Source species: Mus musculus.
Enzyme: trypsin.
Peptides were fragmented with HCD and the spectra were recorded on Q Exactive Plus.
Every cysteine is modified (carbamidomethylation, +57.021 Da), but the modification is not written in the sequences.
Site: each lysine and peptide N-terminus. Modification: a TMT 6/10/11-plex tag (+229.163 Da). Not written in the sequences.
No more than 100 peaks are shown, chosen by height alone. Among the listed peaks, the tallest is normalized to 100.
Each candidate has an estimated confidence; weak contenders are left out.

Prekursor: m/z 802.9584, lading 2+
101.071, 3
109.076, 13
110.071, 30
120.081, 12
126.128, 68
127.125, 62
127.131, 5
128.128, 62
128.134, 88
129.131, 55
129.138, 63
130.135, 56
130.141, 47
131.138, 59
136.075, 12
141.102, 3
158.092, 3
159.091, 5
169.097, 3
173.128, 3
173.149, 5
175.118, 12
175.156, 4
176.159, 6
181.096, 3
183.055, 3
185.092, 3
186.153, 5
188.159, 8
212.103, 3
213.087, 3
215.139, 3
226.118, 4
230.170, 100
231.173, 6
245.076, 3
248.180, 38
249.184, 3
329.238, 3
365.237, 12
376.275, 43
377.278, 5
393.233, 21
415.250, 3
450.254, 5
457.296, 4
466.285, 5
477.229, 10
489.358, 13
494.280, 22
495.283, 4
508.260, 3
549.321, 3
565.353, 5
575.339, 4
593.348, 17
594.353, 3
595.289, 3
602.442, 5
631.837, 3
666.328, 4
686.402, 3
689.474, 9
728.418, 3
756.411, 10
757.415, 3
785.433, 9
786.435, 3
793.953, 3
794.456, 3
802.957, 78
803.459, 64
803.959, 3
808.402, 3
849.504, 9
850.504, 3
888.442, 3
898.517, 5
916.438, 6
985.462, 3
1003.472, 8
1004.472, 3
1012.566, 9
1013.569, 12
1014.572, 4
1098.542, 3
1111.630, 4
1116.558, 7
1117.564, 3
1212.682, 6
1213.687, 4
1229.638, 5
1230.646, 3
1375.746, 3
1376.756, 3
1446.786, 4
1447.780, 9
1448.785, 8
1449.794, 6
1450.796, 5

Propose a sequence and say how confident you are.
YTVYCSLIK
P(correct): 0.99
Alternatives: n/a

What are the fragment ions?
376.275 y1, 489.358 y2, 602.442 y3, 689.474 y4, 849.504 y5, 1012.566 y6, 1111.630 y7, 1212.682 y8, 393.233 b1, 494.280 b2, 593.348 b3, 756.411 b4, 916.438 b5, 1003.472 b6, 1116.558 b7, 1229.638 b8, 575.339 b3-H2O, 985.462 b6-H2O, 1098.542 b7-H2O, 365.237 a1, 466.285 a2, 565.353 a3, 728.418 a4, 888.442 a5, 793.953 p-H2O++, 802.957 p++, 136.075 Imm-Y, 230.170 cleaved tag, 126.128 reporter, 127.125 reporter, 127.131 reporter, 128.128 reporter, 128.134 reporter, 129.131 reporter, 129.138 reporter, 130.135 reporter, 130.141 reporter, 131.138 reporter, 231.173 cleaved tag isotope, 377.278 y1 isotope, 495.283 b2 isotope, 594.353 b3 isotope, 757.415 b4 isotope, 794.456 p-H2O++ isotope, 803.459 p++ isotope, 803.959 p++ 2nd isotope, 850.504 y5 isotope, 1004.472 b6 isotope, 1117.564 b7 isotope, 1213.687 y8 isotope, 1230.646 b8 isotope

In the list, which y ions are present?
y1, y2, y3, y4, y5, y6, y7 and y8.